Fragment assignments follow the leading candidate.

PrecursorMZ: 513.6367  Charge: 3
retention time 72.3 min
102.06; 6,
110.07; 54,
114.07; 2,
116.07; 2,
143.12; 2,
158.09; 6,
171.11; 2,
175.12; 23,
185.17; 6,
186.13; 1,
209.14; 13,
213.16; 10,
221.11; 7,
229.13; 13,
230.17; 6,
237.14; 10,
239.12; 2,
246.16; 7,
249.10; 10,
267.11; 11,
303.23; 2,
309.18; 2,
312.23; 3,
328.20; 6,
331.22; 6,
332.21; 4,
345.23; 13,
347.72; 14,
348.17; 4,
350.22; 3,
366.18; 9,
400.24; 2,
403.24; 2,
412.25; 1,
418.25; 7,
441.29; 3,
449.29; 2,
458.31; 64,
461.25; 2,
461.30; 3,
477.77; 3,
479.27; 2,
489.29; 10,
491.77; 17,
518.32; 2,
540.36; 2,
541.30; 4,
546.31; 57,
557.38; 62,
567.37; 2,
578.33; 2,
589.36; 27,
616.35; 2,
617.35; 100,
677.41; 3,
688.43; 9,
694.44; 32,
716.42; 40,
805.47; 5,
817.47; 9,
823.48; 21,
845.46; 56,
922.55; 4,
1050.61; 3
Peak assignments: {"617.35": "b5", "458.31": "y4", "557.38": "y5", "546.31": "b4", "845.46": "b7", "110.07": "Imm-H", "716.42": "b6", "694.44": "y6", "589.36": "a5", "175.12": "y1", "823.48": "y7", "491.77": "b8 2+", "347.72": "y6 2+", "209.14": "internal-HV-CO", "345.23": "y3", "229.13": "y2-NH3", "267.11": "internal-EH", "489.29": "b3", "237.14": "internal-HV", "249.10": "internal-EH-H2O", "213.16": "internal-VL", "688.43": "a6", "366.18": "internal-VEH", "817.47": "a7", "418.25": "b2", "246.16": "y2", "185.17": "internal-VL-CO", "230.17": "whole tag", "158.09": "y1-NH3", "102.06": "Imm-E", "328.20": "y3-NH3", "331.22": "b1", "805.47": "y7-H2O", "922.55": "y8", "348.17": "internal-VEH-H2O", "541.30": "b9 2+", "441.29": "y4-NH3", "461.30": "a3", "350.22": "internal-HVL", "312.23": "internal-VLV", "1050.61": "y10", "677.41": "y6-NH3", "449.29": "internal-HVLV", "239.12": "internal-EH-CO", "479.27": "internal-EHVL", "518.32": "a4", "171.11": "internal-AV", "400.24": "b2-H2O", "403.24": "y7-H2O 2+", "303.23": "a1", "143.12": "internal-AV-CO", "540.36": "y5-NH3", "412.25": "y7 2+"}
Candidate peptides:
1. [+229.1629]-TSAGAVEHVLVAR (confident, 99%)
Elemental formula: C64[13C]4H116N19[15N]O20 | Precursor mass error: +6.7 ppm | Explained intensity: 97% | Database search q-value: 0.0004 | Protein match: RNA methyltransferase, TrmH family, group 3 (Dhaf_0401, B8G1U5) | Protein positions: 142-154 | Species: Desulfitobacterium hafniense | Neutral mass: 1537.888 Da | Stretches of unproven order: none

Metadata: Taxonomy: Desulfitobacterium hafniense DCB-2. Conditions of this sample: strain: DCB-2; material: cells; extract: OFF-Gel peptide fraction; fraction: 09. The proteins had been digested by trypsin. Data were collected with HCD fragmentation on Orbitrap Fusion Lumos.